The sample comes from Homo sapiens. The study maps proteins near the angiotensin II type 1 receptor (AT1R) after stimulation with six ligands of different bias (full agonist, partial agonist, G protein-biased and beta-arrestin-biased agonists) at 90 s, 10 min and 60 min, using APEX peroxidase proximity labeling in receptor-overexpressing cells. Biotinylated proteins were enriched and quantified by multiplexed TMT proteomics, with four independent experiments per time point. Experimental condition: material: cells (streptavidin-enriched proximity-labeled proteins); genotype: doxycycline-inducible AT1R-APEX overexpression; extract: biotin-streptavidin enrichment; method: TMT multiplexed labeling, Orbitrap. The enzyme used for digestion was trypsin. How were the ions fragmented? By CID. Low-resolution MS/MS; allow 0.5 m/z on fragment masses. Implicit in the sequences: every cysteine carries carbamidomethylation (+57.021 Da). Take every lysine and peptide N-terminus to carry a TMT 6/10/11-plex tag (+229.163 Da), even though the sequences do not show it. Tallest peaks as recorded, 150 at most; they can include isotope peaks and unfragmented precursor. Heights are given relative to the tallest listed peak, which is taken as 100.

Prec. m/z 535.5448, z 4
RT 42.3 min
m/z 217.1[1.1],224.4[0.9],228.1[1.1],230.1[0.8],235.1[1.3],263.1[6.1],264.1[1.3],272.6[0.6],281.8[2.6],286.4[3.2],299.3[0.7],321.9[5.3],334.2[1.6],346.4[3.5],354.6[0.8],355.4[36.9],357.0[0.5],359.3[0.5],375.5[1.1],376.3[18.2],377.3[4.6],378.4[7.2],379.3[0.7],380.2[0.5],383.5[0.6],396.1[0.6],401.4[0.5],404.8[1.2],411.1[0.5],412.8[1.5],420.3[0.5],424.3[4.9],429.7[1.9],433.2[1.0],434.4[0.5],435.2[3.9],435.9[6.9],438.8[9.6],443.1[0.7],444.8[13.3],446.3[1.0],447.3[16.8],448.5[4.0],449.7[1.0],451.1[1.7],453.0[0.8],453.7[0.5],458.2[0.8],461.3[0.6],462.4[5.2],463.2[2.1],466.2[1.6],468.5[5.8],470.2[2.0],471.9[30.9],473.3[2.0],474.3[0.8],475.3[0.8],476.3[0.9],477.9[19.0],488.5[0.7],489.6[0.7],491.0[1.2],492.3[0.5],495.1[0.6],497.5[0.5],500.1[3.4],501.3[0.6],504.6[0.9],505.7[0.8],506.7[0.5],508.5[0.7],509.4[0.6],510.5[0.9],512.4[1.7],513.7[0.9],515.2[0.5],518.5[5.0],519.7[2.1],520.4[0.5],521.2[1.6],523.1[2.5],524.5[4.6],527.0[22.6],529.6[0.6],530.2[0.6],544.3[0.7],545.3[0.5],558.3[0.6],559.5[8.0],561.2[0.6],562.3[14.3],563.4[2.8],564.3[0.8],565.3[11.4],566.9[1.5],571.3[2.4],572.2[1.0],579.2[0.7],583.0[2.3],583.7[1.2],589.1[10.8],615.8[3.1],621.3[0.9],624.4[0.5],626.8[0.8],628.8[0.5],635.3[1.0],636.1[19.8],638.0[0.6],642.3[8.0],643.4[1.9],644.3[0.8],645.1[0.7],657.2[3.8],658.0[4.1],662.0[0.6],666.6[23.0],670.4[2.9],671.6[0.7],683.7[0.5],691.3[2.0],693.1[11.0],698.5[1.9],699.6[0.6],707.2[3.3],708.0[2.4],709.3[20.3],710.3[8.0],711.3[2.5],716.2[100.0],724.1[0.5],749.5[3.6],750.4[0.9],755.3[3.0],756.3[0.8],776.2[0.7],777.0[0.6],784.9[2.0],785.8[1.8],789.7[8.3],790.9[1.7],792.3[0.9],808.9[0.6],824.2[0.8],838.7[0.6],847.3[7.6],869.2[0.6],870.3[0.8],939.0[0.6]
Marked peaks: no ion series assigned
Assignment: no peptide assigned